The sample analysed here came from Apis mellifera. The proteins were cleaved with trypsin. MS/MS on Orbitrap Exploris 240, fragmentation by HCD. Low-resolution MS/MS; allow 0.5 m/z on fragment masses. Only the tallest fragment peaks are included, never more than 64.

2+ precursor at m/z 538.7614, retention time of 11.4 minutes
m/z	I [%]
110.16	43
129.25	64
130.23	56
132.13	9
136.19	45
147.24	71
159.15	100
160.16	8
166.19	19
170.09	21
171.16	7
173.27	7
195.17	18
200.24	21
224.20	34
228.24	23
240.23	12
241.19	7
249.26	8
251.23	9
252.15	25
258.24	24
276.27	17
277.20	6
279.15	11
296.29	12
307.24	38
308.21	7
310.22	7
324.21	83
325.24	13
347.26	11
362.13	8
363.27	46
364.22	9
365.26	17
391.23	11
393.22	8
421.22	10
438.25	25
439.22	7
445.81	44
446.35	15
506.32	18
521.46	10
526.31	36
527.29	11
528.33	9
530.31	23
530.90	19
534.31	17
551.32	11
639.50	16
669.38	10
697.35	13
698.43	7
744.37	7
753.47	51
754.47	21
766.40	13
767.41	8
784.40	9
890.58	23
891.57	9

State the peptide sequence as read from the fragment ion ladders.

The precursor ion (m/z 538.7614, charge 2+) has a neutral mass of 1075.508 Da.

y-ion ladder, read starting at the C-terminus, from H2O plus a proton (19.018):
y1 147.24: +128.22 = K/Q
y2 276.27: +129.03 = E
y3 363.27: +87.00 = S
y4 526.31: +163.04 = Y
y5 639.50: +113.19 = L/I
y6 753.47: +113.97 = N
y7 890.58: +137.11 = H
Last y ion to whole peptide (MH+): 185.94 = W

From a start of one proton (1.007), the b ions read from the N-terminal end:
b2 324.21: +323.20 = maybe H + W; order not shown
b3 438.25: +114.04 = N
b4 551.32: +113.07 = L/I

We match the spectrum to WHNIYSEK, calculated mass 1075.509 Da. The steps do not tell L from I or K from Q, so the letters chosen there are not shown by the ladders.

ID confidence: very strong, 99%
Peaks accounted for: y1 (147.24) | y2 (276.27) | y3 (363.27) | y4 (526.31) | y5 (639.50) | y6 (753.47) | y7 (890.58) | y7^2+ (445.81) | b2 (324.21) | b3 (438.25) | b4 (551.32) | y1-18 (129.25) | y2-18 (258.24) | b3-17 (421.22) | b4-17 (534.31) | b5-17 (697.35) | b6-17 (784.40) | a2 (296.29) | immonium H (110.16) | immonium Y (136.19) | y3 M+1 (364.22) | b3 M+1 (439.22) | y4 M+1 (527.29) | b5-17 M+1 (698.43) | y6 M+1 (754.47) | y7 M+1 (891.57)